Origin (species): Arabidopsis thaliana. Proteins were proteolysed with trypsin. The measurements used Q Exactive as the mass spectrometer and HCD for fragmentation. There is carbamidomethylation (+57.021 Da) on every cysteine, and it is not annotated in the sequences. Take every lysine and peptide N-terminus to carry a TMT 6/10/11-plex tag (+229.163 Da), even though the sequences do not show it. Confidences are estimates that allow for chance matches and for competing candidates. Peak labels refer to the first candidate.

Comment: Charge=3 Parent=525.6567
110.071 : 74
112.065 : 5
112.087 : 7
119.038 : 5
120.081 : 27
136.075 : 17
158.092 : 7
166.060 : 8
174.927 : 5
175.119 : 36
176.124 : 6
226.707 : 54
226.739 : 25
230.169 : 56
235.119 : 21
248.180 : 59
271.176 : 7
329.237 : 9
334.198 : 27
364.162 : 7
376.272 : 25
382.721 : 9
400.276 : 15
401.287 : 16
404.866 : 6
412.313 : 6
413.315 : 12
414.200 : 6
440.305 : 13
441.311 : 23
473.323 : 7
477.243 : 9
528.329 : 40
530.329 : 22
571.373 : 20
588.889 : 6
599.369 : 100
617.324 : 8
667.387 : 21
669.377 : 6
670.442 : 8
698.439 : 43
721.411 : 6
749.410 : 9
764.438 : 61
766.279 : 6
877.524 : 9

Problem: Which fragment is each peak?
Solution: immonium H = 110.07 | immonium R-NH3 = 112.09 | y1-NH3+ = 158.09 | y1+ = 175.12 | y1+ 13C = 176.12 | tag ion = 230.17 | PH internal = 235.12 | y2-NH3+ = 271.18 | b1+ = 329.24 | y5++ = 334.20 | PHE internal = 364.16 | y6++ = 382.72 | b2+ = 400.28 | y3+ = 401.29 | LPHE internal = 477.24 | b4+ = 528.33 | y4+ = 530.33 | a5+ = 571.37 | b5+ = 599.37 | y5+ = 667.39 | a6+ = 670.44 | b6+ = 698.44 | y6+ = 764.44 | y7+ = 877.52

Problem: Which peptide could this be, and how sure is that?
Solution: VAAGAVLPHEIIR
Assignment confidence: firm, 99%